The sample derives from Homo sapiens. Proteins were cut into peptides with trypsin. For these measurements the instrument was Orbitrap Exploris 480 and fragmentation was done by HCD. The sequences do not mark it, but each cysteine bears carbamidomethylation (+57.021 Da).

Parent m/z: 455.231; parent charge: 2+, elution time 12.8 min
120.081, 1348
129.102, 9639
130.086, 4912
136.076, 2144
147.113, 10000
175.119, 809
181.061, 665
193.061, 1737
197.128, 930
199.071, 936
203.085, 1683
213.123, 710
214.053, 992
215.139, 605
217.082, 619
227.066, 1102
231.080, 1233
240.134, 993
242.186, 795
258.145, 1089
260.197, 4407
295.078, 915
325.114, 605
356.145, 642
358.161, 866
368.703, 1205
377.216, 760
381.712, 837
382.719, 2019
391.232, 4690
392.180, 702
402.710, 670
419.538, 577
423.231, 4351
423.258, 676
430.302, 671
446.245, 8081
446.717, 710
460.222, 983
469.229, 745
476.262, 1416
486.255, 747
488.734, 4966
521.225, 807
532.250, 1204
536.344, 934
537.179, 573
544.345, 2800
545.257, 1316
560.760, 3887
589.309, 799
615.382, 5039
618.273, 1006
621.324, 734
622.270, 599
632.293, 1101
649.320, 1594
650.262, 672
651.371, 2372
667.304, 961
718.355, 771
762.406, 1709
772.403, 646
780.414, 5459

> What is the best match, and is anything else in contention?
M[+15.9949]M[+15.9949]ANGILK
Chance of being right: 99%

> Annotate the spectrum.
147.113: y1
260.197: y2
430.302: y4
544.345: y5
615.382: y6
381.712: y7^2
295.078: b2
537.179: b5
650.262: b6
129.102: y1-H2O
130.086: y1-NH3
242.186: y2-H2O
231.080: b2-CH4SO
622.270: a6
423.231: prec-CH4SO^2
446.717: prec-NH3^2

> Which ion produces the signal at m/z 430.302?
The peak at m/z 430.302 comes from y4, that is, the last 4 residues (GILK), charge 1+.

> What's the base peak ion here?
m/z 147.113 = y1; the last residue (K), charge 1+.